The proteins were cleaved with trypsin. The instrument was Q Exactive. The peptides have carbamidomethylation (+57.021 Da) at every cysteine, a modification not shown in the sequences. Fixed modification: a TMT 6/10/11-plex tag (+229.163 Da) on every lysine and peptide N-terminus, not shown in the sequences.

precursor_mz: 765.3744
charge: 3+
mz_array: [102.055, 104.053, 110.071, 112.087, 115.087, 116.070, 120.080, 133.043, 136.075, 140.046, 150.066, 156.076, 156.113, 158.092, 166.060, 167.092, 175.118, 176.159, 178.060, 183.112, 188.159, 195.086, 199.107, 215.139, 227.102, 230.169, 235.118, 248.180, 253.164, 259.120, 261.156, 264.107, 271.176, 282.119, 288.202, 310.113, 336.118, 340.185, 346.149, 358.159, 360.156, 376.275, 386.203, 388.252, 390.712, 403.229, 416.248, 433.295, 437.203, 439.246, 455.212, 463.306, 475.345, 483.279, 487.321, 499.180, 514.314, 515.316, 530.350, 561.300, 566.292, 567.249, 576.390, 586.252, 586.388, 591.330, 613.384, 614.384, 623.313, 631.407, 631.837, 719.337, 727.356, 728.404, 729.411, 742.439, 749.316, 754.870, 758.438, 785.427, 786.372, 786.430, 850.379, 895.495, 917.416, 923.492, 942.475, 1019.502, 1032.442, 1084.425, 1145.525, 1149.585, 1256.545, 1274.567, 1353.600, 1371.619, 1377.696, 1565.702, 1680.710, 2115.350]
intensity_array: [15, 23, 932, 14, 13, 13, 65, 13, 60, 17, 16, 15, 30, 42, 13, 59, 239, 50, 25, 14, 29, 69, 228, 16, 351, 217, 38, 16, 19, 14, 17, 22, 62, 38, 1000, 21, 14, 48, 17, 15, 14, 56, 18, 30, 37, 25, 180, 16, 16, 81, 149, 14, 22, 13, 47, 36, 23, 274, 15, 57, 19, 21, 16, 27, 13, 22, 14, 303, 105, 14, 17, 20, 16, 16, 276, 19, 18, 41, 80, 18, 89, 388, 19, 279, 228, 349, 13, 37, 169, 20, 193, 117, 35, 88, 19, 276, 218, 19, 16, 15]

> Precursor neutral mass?
2293.101 Da, calculated as (m/z − 1.00728) × 3.

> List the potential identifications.
WVVN[+0.9840]GHPELDMYGYDIR
Probability: 99%

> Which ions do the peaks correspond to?
y1 175.118
y2 288.202
y3 403.229
y4 566.292
y5 623.313
y6 786.372
y7 917.416
y8 1032.442
y9 1145.525
y10 1274.567
y11 1371.619
y13 1565.702
b1 416.248
b2 515.316
b3 614.384
b4 729.411
b5 786.430
b6 923.492
b8 1149.585
b9++ 631.837
b10 1377.696
b11++ 754.870
y1-NH3 158.092
y2-NH3 271.176
y3-NH3 386.203
y10-H2O 1256.545
y11-H2O 1353.600
a1 388.252
a2 487.321
a3 586.388
a5 758.438
a6 895.495
int(GH-CO) 167.092
int(GH) 195.086
int(PE-CO) 199.107
int(PE) 227.102
int(HP) 235.118
int(N[+0.9840]GH) 310.113
int(GYD) 336.118
int(PEL) 340.185
int(ELD) 358.159
int(LDM) 360.156
int(PELD) 455.212
int(YGYD) 499.180
int(PELDM) 586.252
int(PELDMY) 749.316
immonium E 102.055
immonium M 104.053
immonium H 110.071
immonium R-NH3 112.087
immonium Y 136.075
cleaved tag 230.169

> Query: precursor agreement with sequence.
Computed m/z 765.3753, giving -1.2 ppm error.